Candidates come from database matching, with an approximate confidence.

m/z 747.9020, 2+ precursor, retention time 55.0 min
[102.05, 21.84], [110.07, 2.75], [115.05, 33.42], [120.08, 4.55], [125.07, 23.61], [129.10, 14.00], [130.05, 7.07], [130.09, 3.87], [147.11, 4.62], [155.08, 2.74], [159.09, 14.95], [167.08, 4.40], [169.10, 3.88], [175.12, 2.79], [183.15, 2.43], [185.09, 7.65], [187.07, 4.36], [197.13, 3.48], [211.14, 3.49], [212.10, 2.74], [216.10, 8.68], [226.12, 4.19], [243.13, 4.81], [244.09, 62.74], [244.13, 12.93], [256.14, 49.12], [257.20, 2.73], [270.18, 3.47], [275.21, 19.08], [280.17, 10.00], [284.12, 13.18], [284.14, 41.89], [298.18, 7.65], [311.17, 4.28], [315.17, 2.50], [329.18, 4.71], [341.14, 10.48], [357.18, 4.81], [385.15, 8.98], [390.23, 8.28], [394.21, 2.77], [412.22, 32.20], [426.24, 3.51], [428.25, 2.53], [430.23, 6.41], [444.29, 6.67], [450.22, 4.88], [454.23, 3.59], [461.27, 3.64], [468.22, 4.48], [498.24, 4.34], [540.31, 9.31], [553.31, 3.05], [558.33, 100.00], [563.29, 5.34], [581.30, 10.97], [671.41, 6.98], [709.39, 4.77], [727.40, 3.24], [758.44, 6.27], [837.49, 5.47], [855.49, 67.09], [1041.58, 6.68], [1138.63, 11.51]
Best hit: EGGLPWPSIPADKK - 75%
Observed mass: 1493.789 Da
Peaks accounted for:
  102.05 a1
  115.05 int(GG)
  129.10 y1-H2O
  130.09 y1-NH3
  147.11 y1
  159.09 Imm-W
  167.08 int(PS-H2O)
  169.10 int(PA)
  183.15 int(LP-CO)
  185.09 int(PS)
  187.07 b2
  211.14 int(LP)
  216.10 a3
  244.09 b3
  244.13 int(DK)
  256.14 int(PW-CO)
  257.20 y2-H2O
  275.21 y2
  280.17 int(PSI-H2O)
  284.14 int(PW)
  298.18 int(PSI)
  315.17 int(ADK)
  329.18 a4
  357.18 b4
  390.23 y3
  412.22 int(PADK)
  426.24 a5
  428.25 y8++
  454.23 b5
  461.27 y4
  468.22 int(PWPS)
  540.31 y5-H2O
  558.33 y5
  581.30 int(PSIPAD)
  671.41 y6
  758.44 y7
  837.49 y8-H2O
  855.49 y8
  1041.58 y9
  1138.63 y10

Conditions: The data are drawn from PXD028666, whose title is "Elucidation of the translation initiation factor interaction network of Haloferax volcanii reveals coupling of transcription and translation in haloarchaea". The sample is from Haloferax volcanii. Sample details: material: cytoplasmic extract, nickel affinity eluate; extract: His6-tag co-affinity isolation, tryptic digest. The sample was digested using trypsin. Acquisition: HCD on LTQ Orbitrap Velos.